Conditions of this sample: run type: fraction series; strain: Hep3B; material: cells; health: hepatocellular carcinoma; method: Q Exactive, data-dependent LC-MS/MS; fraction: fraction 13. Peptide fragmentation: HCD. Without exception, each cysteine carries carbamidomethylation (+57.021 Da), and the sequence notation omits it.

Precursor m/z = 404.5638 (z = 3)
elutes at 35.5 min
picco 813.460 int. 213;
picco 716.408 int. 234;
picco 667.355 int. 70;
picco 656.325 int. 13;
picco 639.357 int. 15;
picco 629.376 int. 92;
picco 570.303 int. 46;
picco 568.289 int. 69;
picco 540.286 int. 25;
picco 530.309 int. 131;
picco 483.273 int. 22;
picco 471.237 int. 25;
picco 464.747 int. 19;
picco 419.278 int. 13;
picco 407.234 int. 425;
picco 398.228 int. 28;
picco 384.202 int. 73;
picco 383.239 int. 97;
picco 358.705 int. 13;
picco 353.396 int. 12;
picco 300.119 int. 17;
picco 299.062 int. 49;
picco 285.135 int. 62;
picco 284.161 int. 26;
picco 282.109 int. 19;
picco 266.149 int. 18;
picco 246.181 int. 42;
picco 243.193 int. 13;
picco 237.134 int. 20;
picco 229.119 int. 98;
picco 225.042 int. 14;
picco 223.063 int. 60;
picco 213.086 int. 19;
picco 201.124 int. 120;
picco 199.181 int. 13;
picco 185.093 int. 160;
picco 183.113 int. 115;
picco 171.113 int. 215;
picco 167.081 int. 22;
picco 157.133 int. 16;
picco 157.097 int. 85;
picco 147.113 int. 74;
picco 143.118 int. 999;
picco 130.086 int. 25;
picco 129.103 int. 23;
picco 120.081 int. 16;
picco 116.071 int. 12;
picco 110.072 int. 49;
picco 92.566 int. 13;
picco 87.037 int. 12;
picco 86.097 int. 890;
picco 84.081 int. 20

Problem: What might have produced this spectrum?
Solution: GLLDPSVFHVK (almost certain, 99%)

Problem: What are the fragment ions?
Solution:
- y(1), 147.113
- y(2), 246.181
- y(3), 383.239
- y(4), 530.309
- y(5), 629.376
- y(6), 716.408
- y(6)++, 358.705
- y(7), 813.460
- y(7)++, 407.234
- y(8)++, 464.747
- b(2), 171.113
- y(1)-H2O, 129.103
- y(1)-NH3, 130.086
- y(7)-H2O++, 398.228
- a(2), 143.118
- internal-PS-CO, 157.097
- internal-PS-H2O, 167.081
- internal-PS, 185.093
- internal-LD-CO, 201.124
- internal-DP, 213.086
- internal-LD, 229.119
- internal-HV, 237.134
- internal-PSV-H2O, 266.149
- internal-DPS-H2O, 282.109
- internal-PSV, 284.161
- internal-FH, 285.135
- internal-DPS, 300.119
- internal-VFH, 384.202
- internal-SVFH, 471.237
- internal-VFHV, 483.273
- internal-PSVFH, 568.289
- internal-PSVFHV, 667.355
- immonium K-NH3, 84.081
- immonium L/I, 86.097
- immonium H, 110.072
- immonium F, 120.081

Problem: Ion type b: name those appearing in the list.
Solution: b2.

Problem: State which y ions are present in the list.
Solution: y1, y2, y3, y4, y5, y6, y7 and y8.